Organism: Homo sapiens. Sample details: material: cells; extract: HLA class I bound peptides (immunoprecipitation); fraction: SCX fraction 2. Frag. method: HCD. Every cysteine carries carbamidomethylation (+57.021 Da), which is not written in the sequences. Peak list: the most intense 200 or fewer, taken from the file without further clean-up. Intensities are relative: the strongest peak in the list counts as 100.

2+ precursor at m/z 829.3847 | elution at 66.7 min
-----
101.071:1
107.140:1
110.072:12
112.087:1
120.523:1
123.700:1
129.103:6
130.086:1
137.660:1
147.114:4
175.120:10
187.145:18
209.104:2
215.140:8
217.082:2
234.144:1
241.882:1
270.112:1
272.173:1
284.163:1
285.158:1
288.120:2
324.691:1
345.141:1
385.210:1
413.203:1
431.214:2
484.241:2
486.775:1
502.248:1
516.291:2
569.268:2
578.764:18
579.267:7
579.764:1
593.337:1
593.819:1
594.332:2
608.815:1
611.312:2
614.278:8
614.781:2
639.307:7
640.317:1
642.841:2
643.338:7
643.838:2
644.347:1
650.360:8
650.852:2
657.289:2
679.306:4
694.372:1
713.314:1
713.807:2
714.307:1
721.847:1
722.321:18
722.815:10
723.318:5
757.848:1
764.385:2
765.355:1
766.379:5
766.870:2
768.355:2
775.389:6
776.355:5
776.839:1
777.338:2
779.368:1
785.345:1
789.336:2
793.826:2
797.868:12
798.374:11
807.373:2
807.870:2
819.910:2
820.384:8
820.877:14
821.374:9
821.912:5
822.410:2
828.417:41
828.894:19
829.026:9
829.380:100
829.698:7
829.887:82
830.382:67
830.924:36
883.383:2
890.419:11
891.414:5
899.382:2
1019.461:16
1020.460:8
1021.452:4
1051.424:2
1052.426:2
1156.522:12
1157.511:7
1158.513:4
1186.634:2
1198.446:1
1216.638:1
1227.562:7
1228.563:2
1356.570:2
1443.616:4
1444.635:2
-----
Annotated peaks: y1 at 175.120; y4 at 516.291; y6 at 775.389; y7 at 890.419; y8 at 1019.461; y9 at 1156.522; y9++ at 578.764; y10 at 1227.562; y10++ at 614.278; y12++ at 722.321; b2 at 215.140; b4 at 431.214; b5 at 502.248; b6 at 639.307; b7 at 768.355; b8 at 883.383; y12-H2O++ at 713.314; y12-NH3++ at 713.807; b3-H2O at 284.163; b4-H2O at 413.203; b5-H2O at 484.241; a2 at 187.145; a6 at 611.312; p-H2O++ at 820.384; p-NH3++ at 820.877; internal-AH at 209.104; internal-SE at 217.082; internal-SEA at 288.120; imm H at 110.072; imm R-NH3 at 112.087; y9++ iso1 at 579.267; y9++ iso2 at 579.764; y10++ iso1 at 614.781; y12-NH3++ iso1 at 714.307; p-NH3++ iso1 at 821.374; y7 iso1 at 891.414; y8 iso1 at 1020.460; y10 iso1 at 1228.563
Ranked matches:
  TLSEAHEDCVNNIR [almost certain]
Precursor mass error: +1.4 ppm
Bond coverage: 8 of 13
Source protein: DDB1- and CUL4-associated factor 10 (DCAF10, Q5QP82)
Taxon: Homo sapiens
Precursor neutral mass: 1656.755 Da
Order taken from the database: T1-L2, S3-E4, C9-V10, N11-I13